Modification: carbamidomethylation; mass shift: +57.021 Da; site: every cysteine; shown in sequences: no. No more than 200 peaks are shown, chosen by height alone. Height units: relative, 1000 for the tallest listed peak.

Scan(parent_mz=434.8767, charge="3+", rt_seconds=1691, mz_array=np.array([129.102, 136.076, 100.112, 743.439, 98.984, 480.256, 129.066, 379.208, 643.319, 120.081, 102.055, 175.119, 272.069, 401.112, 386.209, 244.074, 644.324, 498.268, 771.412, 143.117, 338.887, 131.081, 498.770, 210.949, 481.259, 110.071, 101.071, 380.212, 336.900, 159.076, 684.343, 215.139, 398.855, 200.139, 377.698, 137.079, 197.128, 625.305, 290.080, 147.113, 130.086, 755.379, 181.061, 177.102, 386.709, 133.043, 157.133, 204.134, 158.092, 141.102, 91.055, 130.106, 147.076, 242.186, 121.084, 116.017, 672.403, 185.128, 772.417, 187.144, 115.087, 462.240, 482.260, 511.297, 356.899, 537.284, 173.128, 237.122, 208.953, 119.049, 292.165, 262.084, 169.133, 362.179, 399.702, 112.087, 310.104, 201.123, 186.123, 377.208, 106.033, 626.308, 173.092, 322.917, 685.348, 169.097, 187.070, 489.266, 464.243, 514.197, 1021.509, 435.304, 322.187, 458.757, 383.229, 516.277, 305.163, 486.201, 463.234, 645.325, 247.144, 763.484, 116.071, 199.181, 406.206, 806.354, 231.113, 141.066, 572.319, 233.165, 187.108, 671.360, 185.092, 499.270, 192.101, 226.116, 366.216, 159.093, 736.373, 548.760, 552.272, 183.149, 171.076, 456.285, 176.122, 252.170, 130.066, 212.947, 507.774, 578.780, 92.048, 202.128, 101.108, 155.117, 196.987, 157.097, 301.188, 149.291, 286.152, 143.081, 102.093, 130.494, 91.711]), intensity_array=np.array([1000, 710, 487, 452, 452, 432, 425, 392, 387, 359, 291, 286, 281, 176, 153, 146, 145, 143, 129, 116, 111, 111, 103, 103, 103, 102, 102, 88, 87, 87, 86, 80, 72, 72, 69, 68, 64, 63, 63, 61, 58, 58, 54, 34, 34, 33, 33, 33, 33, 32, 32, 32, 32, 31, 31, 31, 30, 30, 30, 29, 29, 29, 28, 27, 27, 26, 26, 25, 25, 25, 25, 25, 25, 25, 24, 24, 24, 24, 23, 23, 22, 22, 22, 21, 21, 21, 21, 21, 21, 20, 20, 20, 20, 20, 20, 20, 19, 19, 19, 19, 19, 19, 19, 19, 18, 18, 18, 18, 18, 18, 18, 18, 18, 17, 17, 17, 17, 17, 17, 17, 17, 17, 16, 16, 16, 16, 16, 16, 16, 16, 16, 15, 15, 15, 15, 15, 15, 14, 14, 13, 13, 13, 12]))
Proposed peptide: ECEIKYTGFR 0.99
Calculated mass: 1301.6074 Da; Precursor error: +0.7 ppm; Explained intensity: 47%; Cleavages seen: 7 of 9; Measured neutral mass: 1301.608 Da; Order not fixed by the main ion series: E1-C2, E3-I4
Fragment assignments:
101.108 immonium K
102.055 a1
112.087 immonium R-17
120.081 immonium F
121.084 immonium F isotope
131.081 int TG-28
133.043 immonium C(cam)
136.076 immonium Y
137.079 immonium Y isotope
141.066 int TG-18
158.092 y1-17
159.076 int TG
175.119 y1
176.122 y1 isotope
242.186 int IK
262.084 a2
272.069 b2-18
290.080 b2
292.165 int KY
305.163 y2-17
322.187 y2
362.179 y3-17
377.208 y6-18^2
377.698 y6-17^2
379.208 y3
380.212 y3 isotope
386.209 y6^2
386.709 y6^2 isotope
401.112 b3-18
463.234 y4-17
480.256 y4
481.259 y4 isotope
482.260 y4 2nd isotope
498.268 y8-18^2
498.770 y8-18^2 isotope
499.270 y8-18^2 2nd isotope
514.197 b4-18
578.780 y9-17^2
625.305 y5-18
626.308 y5-18 isotope
643.319 y5
644.324 y5 isotope
645.325 y5 2nd isotope
771.412 y6
772.417 y6 isotope

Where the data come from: Sample origin: Homo sapiens. Sample conditions: material: extracellular vesicles from monocyte-derived macrophages. Protein digestion was performed with trypsin. MS/MS fragmentation: HCD.